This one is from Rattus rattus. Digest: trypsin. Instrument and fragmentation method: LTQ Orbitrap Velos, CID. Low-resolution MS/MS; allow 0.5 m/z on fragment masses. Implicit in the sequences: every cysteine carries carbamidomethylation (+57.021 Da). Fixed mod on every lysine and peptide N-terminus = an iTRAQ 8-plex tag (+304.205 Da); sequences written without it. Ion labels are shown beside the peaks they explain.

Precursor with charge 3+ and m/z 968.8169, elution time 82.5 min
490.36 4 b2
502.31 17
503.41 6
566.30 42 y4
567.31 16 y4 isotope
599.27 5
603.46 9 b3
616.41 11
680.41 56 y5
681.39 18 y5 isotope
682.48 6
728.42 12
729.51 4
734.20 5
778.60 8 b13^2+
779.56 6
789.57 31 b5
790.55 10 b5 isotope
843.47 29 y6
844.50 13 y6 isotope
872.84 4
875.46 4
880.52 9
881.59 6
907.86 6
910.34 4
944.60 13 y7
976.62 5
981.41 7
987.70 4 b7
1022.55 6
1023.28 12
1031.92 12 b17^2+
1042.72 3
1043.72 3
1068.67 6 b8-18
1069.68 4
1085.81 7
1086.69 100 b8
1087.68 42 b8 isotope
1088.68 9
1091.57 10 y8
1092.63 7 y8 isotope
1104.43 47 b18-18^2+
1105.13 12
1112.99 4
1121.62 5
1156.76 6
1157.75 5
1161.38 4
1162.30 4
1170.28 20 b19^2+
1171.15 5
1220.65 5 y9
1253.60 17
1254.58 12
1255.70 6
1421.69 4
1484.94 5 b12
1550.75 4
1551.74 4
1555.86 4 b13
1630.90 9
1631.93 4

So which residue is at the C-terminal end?
Arginine, i.e. R.

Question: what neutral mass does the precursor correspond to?
The m/z less the proton mass (1.00728), all multiplied by 3, is 2903.429 Da.

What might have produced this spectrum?
  NAIGEPTVPSTLAEEFTYNPFM[Oxidation]R (confidence 0.99)

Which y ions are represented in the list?
y4, y5, y6, y7, y8 and y9.

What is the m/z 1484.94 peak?
For m/z 1484.94, the assignment is b12: the first 12 residues (NAIGEPTVPSTL), charge 1+.

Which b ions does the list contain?
b2, b3, b5, b7, b8, b12, b13, b17 and b19.

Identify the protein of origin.
Hydroxyacylglutathione hydrolase, mitochondrial (Hagh, O35952, Rattus norvegicus), residues 253 to 275.